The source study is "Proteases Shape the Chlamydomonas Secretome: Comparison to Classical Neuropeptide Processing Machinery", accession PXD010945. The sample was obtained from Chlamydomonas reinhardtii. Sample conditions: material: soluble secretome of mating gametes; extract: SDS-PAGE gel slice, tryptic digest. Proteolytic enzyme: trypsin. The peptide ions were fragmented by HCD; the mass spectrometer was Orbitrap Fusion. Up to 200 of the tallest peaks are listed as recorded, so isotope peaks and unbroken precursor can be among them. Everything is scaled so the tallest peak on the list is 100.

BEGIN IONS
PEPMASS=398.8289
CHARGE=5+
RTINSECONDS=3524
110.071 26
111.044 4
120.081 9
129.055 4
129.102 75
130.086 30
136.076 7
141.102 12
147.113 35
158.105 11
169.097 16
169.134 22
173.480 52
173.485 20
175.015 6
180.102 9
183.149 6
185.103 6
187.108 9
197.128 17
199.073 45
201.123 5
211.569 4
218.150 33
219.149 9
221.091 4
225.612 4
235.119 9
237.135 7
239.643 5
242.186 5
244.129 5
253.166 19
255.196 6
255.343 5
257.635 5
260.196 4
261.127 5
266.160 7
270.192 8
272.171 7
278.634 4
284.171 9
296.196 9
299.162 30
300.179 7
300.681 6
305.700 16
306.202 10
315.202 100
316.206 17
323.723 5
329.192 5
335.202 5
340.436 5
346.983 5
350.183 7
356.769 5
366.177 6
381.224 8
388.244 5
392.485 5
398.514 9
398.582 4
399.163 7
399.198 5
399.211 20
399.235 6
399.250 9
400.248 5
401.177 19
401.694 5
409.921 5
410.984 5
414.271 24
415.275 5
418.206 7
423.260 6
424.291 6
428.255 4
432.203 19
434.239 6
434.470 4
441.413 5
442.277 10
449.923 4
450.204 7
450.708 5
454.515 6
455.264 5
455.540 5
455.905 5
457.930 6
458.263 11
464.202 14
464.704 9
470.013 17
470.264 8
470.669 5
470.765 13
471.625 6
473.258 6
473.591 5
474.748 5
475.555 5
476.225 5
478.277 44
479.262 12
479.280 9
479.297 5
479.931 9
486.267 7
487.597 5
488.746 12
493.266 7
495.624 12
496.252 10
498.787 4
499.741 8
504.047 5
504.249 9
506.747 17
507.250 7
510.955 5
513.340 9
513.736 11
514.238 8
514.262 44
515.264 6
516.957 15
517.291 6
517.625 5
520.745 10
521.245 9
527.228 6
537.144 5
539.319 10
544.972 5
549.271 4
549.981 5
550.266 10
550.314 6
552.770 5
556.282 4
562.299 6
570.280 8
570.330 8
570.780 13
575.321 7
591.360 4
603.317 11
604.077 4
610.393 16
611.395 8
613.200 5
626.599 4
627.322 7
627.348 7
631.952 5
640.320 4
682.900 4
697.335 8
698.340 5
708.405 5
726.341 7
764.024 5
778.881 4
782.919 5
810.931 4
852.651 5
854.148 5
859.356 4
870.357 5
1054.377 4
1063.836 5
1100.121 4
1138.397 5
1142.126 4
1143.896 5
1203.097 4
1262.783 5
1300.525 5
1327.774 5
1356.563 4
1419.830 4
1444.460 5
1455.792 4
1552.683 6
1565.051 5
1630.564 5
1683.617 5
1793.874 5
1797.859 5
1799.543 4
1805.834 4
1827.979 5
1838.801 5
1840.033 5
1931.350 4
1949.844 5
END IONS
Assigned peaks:
  147.113 y1
  218.150 y2
  315.202 y3
  158.105 y3++
  414.271 y4
  513.340 y5
  610.393 y6
  305.700 y6++
  455.264 y12+++
  270.192 b2
  514.262 b4
  257.635 b4++
  627.348 b5
  520.745 b8++
  570.280 b9++
  493.266 b12+++
  129.102 y1-H2O
  130.086 y1-NH3
  201.123 y2-NH3
  253.166 b2-NH3
  381.224 b3-H2O
  496.252 b4-H2O
  486.267 a4
  296.196 internal-PVV
  366.177 internal-EHV
  401.177 internal-RED
  424.291 internal-KPVV
  479.262 internal-EHVI
  527.228 internal-LM[Oxidation]EH
  110.071 immonium H
  306.202 y6++ M+1
  316.206 y3 M+1
  415.275 y4 M+1
  515.264 b4 M+1
  521.245 b8++ M+1
  611.395 y6 M+1
Putative peptide: IREDLM[Oxidation]EHVIKPVVPAK
ID confidence: 0.99
PTMs: oxidation on M6
Chemical formula: C89H152N24O25S
Matched intensity: 34%
Bonds covered: 11 of 16
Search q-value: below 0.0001
From protein: S-adenosylmethionine synthase (METM, A8HYU5)
Location: 209-225
Precursor neutral mass: 1989.108 Da